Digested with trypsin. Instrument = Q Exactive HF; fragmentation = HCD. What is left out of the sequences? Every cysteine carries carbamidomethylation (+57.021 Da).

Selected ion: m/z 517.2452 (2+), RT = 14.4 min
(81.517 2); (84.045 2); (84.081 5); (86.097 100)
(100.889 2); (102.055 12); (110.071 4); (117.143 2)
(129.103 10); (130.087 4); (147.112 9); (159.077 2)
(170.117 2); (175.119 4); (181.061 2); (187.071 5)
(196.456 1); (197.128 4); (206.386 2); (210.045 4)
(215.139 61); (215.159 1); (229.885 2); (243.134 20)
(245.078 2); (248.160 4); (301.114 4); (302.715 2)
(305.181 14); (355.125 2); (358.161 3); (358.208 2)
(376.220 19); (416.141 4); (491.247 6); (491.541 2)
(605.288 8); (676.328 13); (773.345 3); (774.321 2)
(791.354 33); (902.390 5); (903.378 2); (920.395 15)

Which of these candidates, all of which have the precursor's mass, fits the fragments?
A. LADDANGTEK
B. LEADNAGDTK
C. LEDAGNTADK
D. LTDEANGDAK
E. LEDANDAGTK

Candidate E.

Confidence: very high, 99%
Marked peaks:
Imm-L/I	86.097
a2	215.139
y8	791.354
b2	243.134
y4	376.220
y9	920.395
y3	305.181
y7	676.328
Imm-E	102.055
y1-H2O	129.103
y1	147.112
y6	605.288
y5	491.247
y9-H2O	902.390
Imm-K-NH3	84.081
internal DA	187.071
internal DAN	301.114
y1-NH3	130.087
y2	248.160
internal DAND	416.141
b3	358.161
y8-H2O	773.345
y8-NH3	774.321
y4-H2O	358.208
Imm-E-H2O	84.045
internal GT	159.077
y9-NH3	903.378
internal ED	245.078